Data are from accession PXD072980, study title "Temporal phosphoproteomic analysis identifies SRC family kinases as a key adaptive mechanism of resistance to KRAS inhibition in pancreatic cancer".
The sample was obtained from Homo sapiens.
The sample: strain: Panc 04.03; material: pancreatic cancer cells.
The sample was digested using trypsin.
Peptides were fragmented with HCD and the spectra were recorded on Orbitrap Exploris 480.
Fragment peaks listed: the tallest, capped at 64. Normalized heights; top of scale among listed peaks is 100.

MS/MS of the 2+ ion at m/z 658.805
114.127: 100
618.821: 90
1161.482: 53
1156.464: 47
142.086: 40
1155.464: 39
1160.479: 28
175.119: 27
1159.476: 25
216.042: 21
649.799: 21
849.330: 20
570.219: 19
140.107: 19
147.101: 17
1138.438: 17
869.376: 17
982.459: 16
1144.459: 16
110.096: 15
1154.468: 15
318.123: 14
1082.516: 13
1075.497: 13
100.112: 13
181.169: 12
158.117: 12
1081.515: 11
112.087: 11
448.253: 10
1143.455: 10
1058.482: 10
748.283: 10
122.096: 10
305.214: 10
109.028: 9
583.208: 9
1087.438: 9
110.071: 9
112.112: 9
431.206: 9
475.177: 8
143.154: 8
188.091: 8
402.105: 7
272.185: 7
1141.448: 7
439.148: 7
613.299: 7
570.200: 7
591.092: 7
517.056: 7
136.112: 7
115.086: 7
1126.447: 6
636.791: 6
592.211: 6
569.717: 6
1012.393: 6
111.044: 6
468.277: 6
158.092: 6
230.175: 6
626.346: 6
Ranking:
1) [TMTpro]-YTGY[Phospho]LC[Carbamidomethyl]R | probable, 90%
Chemical formula: C49[13C]7H87N12[15N]2O18PS | Calculated monoisotopic mass: 1315.5957 Da | Backbone bonds with an ion: 6 of 6 | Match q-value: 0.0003 | Measured neutral mass: 1315.595 Da | Residues whose order the peaks leave open: none
Matched peaks: y1 (175.119) | y5 (748.283) | y6 (849.330) | b1 (468.277) | b3 (626.346) | b4 (869.376) | b5 (982.459) | y1-NH3 (158.092) | y2-NH3 (318.123) | y3-NH3 (431.206) | prec-H2O^2+ (649.799) | Imm-R-NH3 (112.087) | Imm-Y(ph) (216.042) | cleaved tag (305.214)